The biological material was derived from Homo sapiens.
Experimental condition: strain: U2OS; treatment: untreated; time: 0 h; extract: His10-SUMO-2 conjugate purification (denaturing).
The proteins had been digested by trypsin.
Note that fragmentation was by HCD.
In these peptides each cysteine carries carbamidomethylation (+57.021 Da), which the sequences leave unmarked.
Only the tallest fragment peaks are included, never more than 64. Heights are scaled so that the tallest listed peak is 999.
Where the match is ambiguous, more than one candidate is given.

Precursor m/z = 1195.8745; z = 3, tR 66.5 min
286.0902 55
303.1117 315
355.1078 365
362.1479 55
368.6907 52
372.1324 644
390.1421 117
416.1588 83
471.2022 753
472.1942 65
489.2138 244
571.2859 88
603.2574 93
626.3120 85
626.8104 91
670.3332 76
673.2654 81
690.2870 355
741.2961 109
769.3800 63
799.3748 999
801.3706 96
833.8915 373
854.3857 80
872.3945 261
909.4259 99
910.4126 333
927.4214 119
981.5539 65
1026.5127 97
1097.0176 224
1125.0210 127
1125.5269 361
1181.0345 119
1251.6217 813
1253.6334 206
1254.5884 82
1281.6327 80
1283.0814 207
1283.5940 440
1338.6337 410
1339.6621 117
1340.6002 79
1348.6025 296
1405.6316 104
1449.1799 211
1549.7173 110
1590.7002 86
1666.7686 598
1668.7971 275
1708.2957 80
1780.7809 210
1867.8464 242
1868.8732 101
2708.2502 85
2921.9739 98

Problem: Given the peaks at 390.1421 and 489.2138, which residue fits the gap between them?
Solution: Measured gap 99.0717 versus residue mass 99.0684: a match to valine (V).

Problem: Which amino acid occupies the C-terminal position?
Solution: Lysine, K.

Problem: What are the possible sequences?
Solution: (carb)-QMSVNSSIMGMQGPNLSNPCASPQVQPMHSEAK 0.99

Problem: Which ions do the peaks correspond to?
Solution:
- b2-NH3, 286.09
- b2, 303.11
- a3, 362.15
- b3-H2O, 372.13
- b3, 390.14
- internal PCAS, 416.16
- b4-H2O, 471.20
- b4-NH3, 472.19
- b4, 489.21
- y5, 571.29
- b5, 603.26
- y11++, 626.31
- y11++ 13C, 626.81
- b6-NH3, 673.27
- b6, 690.29
- y7, 799.37
- y15++, 833.89
- b8-H2O, 872.39
- y8-H2O, 909.43
- y8-NH3, 910.41
- y8, 927.42
- y9, 1026.51
- y21++, 1125.02
- y11, 1251.62
- y23++, 1254.59
- y24++, 1283.08
- y24++ 13C, 1283.59
- y12, 1338.63
- y25++, 1348.60
- y15, 1666.77
- y16, 1780.78
- y17, 1867.85

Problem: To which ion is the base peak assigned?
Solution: Assignment for m/z 799.3748: y7, i.e. the last 7 residues (PMHSEAK), charge 1+.